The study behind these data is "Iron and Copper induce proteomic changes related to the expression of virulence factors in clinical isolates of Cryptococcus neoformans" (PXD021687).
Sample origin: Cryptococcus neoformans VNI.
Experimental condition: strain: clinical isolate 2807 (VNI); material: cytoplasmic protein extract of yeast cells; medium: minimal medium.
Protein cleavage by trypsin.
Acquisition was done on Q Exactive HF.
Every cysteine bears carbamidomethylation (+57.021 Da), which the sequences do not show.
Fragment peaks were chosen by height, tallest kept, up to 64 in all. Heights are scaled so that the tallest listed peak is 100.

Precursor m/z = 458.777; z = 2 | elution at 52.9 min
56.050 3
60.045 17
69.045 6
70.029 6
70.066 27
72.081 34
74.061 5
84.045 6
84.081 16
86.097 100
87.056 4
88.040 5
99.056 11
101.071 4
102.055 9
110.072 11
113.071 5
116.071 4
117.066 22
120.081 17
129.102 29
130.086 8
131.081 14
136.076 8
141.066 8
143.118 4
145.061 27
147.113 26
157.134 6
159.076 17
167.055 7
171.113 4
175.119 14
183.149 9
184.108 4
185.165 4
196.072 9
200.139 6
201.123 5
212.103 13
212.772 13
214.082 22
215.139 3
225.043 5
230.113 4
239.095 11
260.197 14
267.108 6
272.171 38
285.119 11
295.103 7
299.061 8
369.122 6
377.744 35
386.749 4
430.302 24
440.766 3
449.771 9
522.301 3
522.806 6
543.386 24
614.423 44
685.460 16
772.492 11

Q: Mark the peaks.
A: 147.113 -> y1 +K, 260.197 -> y2 +I, 430.302 -> y4 +GI, 543.386 -> y5 +L, 614.423 -> y6 +A, 685.460 -> y7 +A, 772.492 -> y8 +S, 386.749 -> y8^2+, 145.061 -> b2 +GS, 129.102 -> y1-18, 130.086 -> y1-17, 377.744 -> y8-18^2+, 214.082 -> b3-18, 285.119 -> b4-18, 117.066 -> a2, 449.771 -> parent-18^2+, 131.081 -> internal SA-28, 141.066 -> internal SA-18, 143.118 -> internal LG-28, 159.076 -> internal SA, 171.113 -> internal LG, 212.103 -> internal SAA-18, 230.113 -> internal SAA, 60.045 -> S immonium, 84.081 -> K-17 immonium, 86.097 -> L/I immonium

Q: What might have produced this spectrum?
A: GSSAALGIIK
Confidence: near certain

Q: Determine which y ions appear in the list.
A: y1, y2, y4, y5, y6, y7 and y8.

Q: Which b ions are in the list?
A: b2.

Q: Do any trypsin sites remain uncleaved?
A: None were missed.